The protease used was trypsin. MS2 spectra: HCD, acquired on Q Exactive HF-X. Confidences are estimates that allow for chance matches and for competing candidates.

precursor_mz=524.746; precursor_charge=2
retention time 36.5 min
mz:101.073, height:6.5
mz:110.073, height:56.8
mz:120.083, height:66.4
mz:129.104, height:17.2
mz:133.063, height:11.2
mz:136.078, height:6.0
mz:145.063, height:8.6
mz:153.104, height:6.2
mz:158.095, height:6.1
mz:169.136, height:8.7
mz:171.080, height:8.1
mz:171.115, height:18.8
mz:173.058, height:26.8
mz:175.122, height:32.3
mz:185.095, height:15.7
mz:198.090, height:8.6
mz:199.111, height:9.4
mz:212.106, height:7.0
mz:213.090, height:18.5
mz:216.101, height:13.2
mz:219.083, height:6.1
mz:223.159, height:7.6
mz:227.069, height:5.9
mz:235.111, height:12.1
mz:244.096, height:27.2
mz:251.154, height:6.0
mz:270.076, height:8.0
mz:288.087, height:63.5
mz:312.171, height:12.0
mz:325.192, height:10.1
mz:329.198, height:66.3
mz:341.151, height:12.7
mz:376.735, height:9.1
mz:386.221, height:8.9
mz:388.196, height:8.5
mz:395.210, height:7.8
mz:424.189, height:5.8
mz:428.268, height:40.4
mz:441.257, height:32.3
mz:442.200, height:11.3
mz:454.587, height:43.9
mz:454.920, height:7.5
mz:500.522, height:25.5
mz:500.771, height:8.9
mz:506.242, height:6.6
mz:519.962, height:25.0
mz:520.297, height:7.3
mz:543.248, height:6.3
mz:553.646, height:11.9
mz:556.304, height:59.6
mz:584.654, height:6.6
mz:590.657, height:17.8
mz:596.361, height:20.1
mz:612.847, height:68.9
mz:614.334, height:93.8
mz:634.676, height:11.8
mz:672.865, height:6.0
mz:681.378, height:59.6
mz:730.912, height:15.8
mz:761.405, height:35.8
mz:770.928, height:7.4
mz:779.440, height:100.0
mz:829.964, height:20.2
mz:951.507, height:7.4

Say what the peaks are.
| m/z | ion |
|---|---|
| 614.334 | y6 |
| 120.083 | immonium F |
| 329.198 | y3 |
| 288.087 | b3 |
| 428.268 | y4 |
| 761.405 | y7 |
| 175.122 | y1 |
| 173.058 | b2 |
| 312.171 | y3-NH3 |
| 145.063 | a2 |
| 270.076 | b3-H2O |
| 158.095 | y1-NH3 |

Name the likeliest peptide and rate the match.
DGDFGEVPGR
Posterior probability: 99%
Other contenders: n/a

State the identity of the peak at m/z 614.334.
m/z 614.334: y6, the last 6 residues (GEVPGR), charge 1+.

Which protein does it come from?
Alcohol dehydrogenase (adhP, A0A2X0PXZ1, Brochothrix thermosphacta), residues 47 to 56; it is shared, with other genes numbering 1.

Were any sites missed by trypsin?
No site was missed.